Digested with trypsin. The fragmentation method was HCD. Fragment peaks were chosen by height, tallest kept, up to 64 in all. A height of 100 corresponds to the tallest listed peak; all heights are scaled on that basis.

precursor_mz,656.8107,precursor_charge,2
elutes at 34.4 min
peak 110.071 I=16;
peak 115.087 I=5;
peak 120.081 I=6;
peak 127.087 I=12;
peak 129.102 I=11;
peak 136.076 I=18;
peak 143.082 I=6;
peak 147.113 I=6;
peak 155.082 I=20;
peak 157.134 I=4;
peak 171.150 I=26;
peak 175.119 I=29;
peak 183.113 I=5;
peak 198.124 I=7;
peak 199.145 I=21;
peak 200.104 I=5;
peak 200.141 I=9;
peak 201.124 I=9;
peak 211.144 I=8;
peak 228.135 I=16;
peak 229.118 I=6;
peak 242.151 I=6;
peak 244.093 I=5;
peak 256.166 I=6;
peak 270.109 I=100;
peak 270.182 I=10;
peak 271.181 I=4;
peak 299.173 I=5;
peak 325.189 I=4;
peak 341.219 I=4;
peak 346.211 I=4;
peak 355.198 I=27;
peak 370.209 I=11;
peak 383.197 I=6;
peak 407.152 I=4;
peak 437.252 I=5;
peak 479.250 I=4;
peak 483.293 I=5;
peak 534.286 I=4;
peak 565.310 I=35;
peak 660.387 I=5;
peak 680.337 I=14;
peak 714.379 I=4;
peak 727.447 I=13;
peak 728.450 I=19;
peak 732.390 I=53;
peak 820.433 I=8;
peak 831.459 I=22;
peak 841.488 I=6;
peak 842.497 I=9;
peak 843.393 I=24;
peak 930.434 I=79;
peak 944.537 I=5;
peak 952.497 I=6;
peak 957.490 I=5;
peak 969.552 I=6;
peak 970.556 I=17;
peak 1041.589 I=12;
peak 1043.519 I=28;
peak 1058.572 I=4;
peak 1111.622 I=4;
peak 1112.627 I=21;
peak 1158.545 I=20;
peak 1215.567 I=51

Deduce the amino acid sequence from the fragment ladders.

The 2+ precursor ion, m/z 656.8107, has neutral mass 1311.607 Da.

y series, C-terminal residue first, counted from water plus a proton (19.018):
y1 175.119: +156.101 = R
y3 437.252: +262.133 = a gap consistent with V + Y
y4 565.310: +128.058 = Q
y5 680.337: +115.027 = D
y6 843.393: +163.056 = Y
y7 930.434: +87.041 = S
y8 1043.519: +113.085 = L/I
y9 1158.545: +115.026 = D
y10 1215.567: +57.022 = G
Interval from the last y ion to the full peptide (MH+): 97.05 = P

b-ion series, N-terminus onward, starting at 1.007 (a proton):
b2 155.082: +154.075 = a gap consistent with G + P
b3 270.109: +115.027 = D
b4 383.197: +113.088 = L/I

Combined: PGDLSYDQ[gap 262.133]R. These steps give only the mass of each gap. L stands for leucine or isoleucine, which have the same mass.

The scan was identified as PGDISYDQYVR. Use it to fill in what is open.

YV weighs 262.132, for the gap of 262.133.
The whole peptide comes to 1311.610 Da, against 1311.607 measured.

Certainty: firm
Explained peaks: 175.119: y1, 437.252: y3, 565.310: y4, 680.337: y5, 843.393: y6, 930.434: y7, 1043.519: y8, 1158.545: y9, 1215.567: y10, 155.082: b2, 270.109: b3, 383.197: b4, 127.087: a2, 355.198: a4, 183.113: int. IS-18, 201.124: int. IS, 229.118: int. DI, 244.093: int. DQ, 136.076: immonium Y